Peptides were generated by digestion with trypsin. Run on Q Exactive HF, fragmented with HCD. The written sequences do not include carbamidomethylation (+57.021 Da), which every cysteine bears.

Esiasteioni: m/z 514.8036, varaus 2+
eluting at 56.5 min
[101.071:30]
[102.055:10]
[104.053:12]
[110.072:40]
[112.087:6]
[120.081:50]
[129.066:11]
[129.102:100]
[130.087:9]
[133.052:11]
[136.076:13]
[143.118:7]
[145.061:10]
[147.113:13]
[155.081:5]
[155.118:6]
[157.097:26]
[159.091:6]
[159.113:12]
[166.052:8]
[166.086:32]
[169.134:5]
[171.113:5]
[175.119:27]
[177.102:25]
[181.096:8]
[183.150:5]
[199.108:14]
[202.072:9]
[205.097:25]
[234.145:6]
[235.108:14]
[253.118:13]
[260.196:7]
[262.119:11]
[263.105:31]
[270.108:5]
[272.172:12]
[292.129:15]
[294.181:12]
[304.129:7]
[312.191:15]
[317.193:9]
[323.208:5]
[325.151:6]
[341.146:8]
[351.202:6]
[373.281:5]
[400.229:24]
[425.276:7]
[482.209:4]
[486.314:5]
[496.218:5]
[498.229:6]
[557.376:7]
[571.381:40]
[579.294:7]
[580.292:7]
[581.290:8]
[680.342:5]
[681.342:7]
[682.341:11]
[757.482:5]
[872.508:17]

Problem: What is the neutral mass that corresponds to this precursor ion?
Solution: From (m/z − 1.00728) × 2 we get 1027.593 Da.

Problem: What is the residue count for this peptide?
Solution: It contains 10 residues.

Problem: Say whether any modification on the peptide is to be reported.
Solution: None.

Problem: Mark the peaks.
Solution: 129.102 = a2; 130.087 = y1-NH3; 147.113 = y1; 157.097 = b2; 260.196 = y2; 294.181 = PTL-H2O internal; 312.191 = PTL internal; 341.146 = b4-H2O; 373.281 = y3; 425.276 = PTLL internal; 571.381 = y5; 757.482 = y7; 872.508 = y8

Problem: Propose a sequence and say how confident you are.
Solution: GVDSVPTLLK, probability 99%

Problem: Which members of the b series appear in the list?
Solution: b2.

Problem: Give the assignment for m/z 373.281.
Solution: mz=373.281; ion=y3; description=the last 3 residues (LLK), charge 1+

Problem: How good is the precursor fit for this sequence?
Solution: The deviation from the calculated m/z of 514.8030 is +1.2 ppm.